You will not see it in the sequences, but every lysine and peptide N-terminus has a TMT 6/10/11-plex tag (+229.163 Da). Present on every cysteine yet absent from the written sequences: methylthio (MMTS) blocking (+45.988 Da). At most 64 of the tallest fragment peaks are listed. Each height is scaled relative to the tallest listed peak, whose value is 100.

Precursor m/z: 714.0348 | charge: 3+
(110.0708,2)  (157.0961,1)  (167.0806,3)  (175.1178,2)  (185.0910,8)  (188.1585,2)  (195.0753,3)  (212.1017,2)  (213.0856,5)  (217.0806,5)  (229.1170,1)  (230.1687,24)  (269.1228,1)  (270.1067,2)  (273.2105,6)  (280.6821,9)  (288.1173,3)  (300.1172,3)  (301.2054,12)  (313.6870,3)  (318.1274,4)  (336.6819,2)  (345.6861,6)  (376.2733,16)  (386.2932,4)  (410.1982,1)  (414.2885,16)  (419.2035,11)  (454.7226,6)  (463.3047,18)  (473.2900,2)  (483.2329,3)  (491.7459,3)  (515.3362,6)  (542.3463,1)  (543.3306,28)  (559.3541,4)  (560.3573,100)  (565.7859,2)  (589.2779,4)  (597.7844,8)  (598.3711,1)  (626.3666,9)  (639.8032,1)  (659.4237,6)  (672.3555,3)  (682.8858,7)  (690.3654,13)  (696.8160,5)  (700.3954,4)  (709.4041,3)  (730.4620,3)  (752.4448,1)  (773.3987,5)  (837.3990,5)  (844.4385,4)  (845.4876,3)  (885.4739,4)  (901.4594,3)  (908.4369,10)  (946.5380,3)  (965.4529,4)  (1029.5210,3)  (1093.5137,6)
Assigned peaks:
376.27 → y1 +K
463.30 → y2 +S
560.36 → y3 +P
280.68 → y3^2
659.42 → y4 +V
730.46 → y5 +A
845.49 → y6 +D
946.54 → y7 +T
301.21 → b1 +A
414.29 → b2 +L
543.33 → b3 +E
690.37 → b4 +M(ox)
837.40 → b5 +M(ox)
908.44 → b6 +A
965.45 → b7 +G
1093.51 → b8 +Q
542.35 → y3-H2O
626.37 → b4-CH4SO
672.36 → b4-H2O
773.40 → b5-CH4SO
844.44 → b6-CH4SO
901.46 → b7-CH4SO
1029.52 → b8-CH4SO
273.21 → a1
386.29 → a2
515.34 → a3
157.10 → int(PS-CO)
167.08 → int(PS-H2O)
185.09 → int(PS)
217.08 → int(TD)
270.11 → int(TDA-H2O)
288.12 → int(TDA)
300.12 → int(TTD-H2O)
318.13 → int(TTD)
230.17 → cleaved tag
Rank 1: ALEM(ox)M(ox)AGQTTDAVPSK, probability 99%
Modified residues: oxidation on M4 and oxidation on M5; Bond coverage: 15 of 15; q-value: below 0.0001; Protein: Microtubule-associated protein 4 (Map4, Q5M7W5); Neutral mass: 2139.083 Da

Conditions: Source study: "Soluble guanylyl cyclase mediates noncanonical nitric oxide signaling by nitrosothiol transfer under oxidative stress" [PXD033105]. The study covers Mus musculus and Rattus norvegicus. Proteolysis was carried out with trypsin. Run on Q Exactive HF.